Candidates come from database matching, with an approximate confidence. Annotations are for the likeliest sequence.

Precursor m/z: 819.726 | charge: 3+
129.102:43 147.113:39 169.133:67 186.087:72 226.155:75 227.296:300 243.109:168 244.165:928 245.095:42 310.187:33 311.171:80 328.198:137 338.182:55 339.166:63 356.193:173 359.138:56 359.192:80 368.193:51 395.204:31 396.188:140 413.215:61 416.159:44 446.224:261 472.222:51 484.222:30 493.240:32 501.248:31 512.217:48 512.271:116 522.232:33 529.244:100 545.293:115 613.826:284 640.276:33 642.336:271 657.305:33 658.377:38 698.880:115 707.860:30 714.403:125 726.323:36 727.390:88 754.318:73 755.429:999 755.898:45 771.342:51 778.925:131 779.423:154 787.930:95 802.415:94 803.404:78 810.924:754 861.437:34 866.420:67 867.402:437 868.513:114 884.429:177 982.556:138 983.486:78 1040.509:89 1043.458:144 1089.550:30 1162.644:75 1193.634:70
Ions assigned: 147.113 y1, 714.403 y6, 861.437 y7, 1089.550 y9, 707.860 y12(2+), 1043.458 b8, 522.232 b8(2+), 129.102 y1-18
Proposed peptide: VWAHYEEQPVEEVM[Oxidation]PVLEEK (strong)
Modified residues: oxidation on M14
Calculated monoisotopic mass: 2456.1570 Da
Bond coverage: 5 of 19
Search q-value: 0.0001
Order not shown by the fragments: V1-Q8, P9-E11, E12-V13, P15-E19

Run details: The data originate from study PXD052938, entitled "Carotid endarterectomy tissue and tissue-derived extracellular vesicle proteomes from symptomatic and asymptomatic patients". The sample derives from Homo sapiens. Proteins were cut into peptides with trypsin. These are HCD spectra acquired on Orbitrap Exploris 480.